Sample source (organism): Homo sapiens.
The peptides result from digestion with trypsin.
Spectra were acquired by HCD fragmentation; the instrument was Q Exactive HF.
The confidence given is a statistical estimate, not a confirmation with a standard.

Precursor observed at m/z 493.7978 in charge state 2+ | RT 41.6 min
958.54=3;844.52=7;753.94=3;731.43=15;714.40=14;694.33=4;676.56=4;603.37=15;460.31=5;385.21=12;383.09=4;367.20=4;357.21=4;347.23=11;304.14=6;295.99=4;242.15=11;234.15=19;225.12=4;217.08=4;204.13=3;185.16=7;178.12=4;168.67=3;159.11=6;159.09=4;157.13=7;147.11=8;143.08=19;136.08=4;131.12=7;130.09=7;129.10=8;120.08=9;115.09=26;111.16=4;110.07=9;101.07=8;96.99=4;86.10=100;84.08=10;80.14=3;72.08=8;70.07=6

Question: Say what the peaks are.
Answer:
imm(L/I) 86.10
a2 115.09
b2 143.08
y2 234.15
y5 603.37
y6 731.43
y6-NH3 714.40
internal-LQE[+14.0157] 385.21
y3 347.23
internal-LQ 242.15
imm(K-NH3) 84.08
y1-H2O 129.10
y1 147.11
imm(Q) 101.07
y7 844.52
y1-NH3 130.09
y4 460.31
y6-H2O++ 357.21
b4-NH3 367.20

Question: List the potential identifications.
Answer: AALQE[+14.0157]LLSK, 90%

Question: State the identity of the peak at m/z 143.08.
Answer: What appears at m/z 143.08 is b2, namely the first 2 residues (AA), charge 1+.

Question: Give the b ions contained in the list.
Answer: b2.